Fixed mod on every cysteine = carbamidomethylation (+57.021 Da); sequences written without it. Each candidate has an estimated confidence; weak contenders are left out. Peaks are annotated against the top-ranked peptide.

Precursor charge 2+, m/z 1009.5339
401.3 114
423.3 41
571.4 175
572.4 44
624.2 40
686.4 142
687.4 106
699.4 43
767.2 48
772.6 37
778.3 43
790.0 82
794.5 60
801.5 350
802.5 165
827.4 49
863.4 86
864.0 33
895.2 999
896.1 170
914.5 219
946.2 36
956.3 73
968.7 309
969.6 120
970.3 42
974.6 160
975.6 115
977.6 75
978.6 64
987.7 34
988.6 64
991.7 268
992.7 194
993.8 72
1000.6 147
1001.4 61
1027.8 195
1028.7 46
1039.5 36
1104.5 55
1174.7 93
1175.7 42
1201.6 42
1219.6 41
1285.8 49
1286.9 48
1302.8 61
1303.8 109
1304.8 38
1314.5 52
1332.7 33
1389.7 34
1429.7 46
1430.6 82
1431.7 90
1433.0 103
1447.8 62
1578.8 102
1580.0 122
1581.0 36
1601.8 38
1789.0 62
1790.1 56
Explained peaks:
- 895.2: y15++
- 801.5: y7+
- 914.5: y8+
- 1027.8: y9+
- 571.4: y5+
- 802.5: y7+ iso1
- 1000.6: precursor-H2O++
- 686.4: y6+
- 1580.0: y13+ iso1
- 401.3: y3+
- 1578.8: y13+
- 1174.7: y10+
- 1431.7: y12+
- 1430.6: b12-NH3+
- 790.0: y13++
- 1789.0: y15+
- 1447.8: b12+
- 1302.8: y11+
- 1790.1: y15+ iso1
- 1104.5: b9+
- 827.4: b7-NH3+
- 1285.8: y11-NH3+
- 1286.9: y11-NH3+ iso1
- 1028.7: y9+ iso1
- 1429.7: b12-H2O+
- 572.4: y5+ iso1
- 699.4: b6-NH3+
- 1175.7: y10+ iso1
- 423.3: b4-NH3+
- 1332.7: b11+
Suggested sequence: QTPIFEQM(+15.99)LIDDGILLR [99%]
Modifications: oxidation on M8
Elemental formula: C90H148N22O28S
Explained intensity: 57%
Bonds covered: 11 of 16
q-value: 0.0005
Protein's organism: Mycobacterium tuberculosis
Order taken from the database: Q1-T2, P3-I4, G13-I14, L15-R17

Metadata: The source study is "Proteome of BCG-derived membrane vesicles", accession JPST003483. The sample is from Mycobacterium tuberculosis variant bovis BCG. Experimental condition: strain: BCG; material: membrane vesicles; extract: SDS-PAGE in-gel tryptic digest. The enzyme used for digestion was trypsin. Recorded on LTQ Orbitrap Velos Pro. Fragment m/z values are accurate only to about 0.5.